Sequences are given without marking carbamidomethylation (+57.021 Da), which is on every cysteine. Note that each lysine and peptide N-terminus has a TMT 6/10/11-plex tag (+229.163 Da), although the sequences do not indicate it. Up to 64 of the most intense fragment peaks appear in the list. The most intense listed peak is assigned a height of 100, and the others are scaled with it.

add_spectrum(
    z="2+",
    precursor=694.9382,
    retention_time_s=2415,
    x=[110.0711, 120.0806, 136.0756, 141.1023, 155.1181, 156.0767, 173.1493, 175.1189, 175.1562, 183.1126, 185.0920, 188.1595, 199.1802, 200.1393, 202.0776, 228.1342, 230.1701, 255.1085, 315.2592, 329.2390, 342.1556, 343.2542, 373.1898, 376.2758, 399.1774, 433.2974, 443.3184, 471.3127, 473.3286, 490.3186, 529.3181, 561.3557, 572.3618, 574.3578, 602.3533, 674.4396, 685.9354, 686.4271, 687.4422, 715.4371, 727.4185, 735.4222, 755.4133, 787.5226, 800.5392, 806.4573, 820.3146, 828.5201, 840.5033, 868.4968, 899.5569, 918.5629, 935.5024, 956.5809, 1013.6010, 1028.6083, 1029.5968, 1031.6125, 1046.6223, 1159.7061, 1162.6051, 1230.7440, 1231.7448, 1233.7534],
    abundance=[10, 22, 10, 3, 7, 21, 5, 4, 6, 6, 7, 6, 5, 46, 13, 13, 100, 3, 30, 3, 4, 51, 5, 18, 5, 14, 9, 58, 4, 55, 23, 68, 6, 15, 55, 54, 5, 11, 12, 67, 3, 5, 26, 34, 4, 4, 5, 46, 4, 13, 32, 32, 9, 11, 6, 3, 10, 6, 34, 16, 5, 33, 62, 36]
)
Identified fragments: 230.17 (tag ion); 561.36 (y(4)); 715.44 (b(4)); 471.31 (b(2)); 490.32 (y(3)); 602.35 (b(3)); 674.44 (y(5)); 343.25 (b(1)); 828.52 (b(5)); 787.52 (y(6)); 1046.62 (y(8)); 918.56 (y(7)); 899.56 (b(6)); 315.26 (a(1)); 376.28 (y(1)); 574.36 (a(3)); 433.30 (y(2)); 687.44 (a(4)); 956.58 (b(7)); 686.43 (precursor-NH3++); 1029.60 (y(8)-NH3); 443.32 (a(2)); 1013.60 (b(8)); 373.19 (int. QML); 685.94 (precursor-H2O++)
Proposed peptides: {"LQMLLAGGK": "near certain, 99%"}
Formula: C57[13C]8H115N13[15N]2O15S | Calculated mass: 1387.8627 Da | Precursor mass error: -0.6 ppm | Intensity explained: 64% | Backbone bonds with an ion: 8 of 8 | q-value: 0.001 | Source protein: DoxX family protein (EU348_21515, A0A411DTH4) | Location: 36-44 | Precursor neutral mass: 1387.862 Da

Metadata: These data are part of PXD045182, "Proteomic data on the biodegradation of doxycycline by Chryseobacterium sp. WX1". Sample: Chryseobacterium sp. P567. The enzyme used for digestion was trypsin. Spectra from Orbitrap Exploris 480, fragmentation method HCD.